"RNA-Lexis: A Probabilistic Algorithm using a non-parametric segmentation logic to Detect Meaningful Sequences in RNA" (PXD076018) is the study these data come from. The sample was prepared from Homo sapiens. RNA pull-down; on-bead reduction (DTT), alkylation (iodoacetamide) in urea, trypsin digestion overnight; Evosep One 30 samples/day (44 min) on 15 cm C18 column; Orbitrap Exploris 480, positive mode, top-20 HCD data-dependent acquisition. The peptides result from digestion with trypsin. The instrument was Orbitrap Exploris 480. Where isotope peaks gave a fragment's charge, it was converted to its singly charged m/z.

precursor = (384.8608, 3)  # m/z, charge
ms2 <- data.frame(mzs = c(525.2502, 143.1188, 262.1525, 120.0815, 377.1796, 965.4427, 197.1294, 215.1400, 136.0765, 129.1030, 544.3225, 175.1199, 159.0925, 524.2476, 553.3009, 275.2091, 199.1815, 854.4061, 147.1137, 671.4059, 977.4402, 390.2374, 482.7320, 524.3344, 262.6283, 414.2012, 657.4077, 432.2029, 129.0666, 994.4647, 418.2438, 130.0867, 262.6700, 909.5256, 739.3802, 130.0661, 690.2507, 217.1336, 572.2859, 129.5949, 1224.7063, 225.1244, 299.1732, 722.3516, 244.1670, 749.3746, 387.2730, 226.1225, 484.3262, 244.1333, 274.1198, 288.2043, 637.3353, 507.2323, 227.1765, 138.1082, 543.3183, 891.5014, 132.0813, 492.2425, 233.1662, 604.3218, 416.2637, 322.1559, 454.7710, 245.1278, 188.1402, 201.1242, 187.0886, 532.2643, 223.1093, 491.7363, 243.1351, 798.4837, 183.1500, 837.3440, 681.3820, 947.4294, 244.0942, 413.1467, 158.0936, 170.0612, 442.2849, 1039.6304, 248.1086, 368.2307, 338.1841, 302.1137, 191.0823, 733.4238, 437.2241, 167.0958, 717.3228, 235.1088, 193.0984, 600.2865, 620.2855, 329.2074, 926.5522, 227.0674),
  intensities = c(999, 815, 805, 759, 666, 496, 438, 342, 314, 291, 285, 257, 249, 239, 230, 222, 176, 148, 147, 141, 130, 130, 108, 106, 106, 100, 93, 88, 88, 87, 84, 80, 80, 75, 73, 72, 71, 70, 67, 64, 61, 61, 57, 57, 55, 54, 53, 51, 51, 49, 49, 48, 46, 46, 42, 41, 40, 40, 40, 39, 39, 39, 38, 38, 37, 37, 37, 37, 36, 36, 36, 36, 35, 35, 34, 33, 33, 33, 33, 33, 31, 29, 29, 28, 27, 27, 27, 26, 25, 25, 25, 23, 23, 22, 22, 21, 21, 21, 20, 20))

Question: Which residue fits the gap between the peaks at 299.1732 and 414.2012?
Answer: A difference of 115.0280 is observed; it matches aspartate (D), residue mass 115.0269.

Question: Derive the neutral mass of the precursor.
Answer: 1151.561 Da; that is (m/z − 1.00728) times 3.

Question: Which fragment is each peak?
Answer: 129.1030 [y1-H2O]; 129.5949 [y2-NH3^2]; 130.0867 [y1-NH3]; 136.0765 [imm(Y)]; 138.1082 [y2^2]; 143.1188 [a1]; 147.1137 [y1]; 159.0925 [imm(W)]; 275.2091 [y2]; 299.1732 [b2]; 390.2374 [y3]; 414.2012 [b3]; 482.7320 [y7-H2O^2]; 491.7363 [y7^2]; 492.2425 [y7^2 M+1]; 553.3009 [y4]; 572.2859 [a4]; 600.2865 [b4]; 722.3516 [y5-NH3]; 739.3802 [y5]; 854.4061 [y6]; 965.4427 [y7-NH3]

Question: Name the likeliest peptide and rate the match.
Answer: (cam)-IQDWYDKK
Assignment confidence: very likely, 90%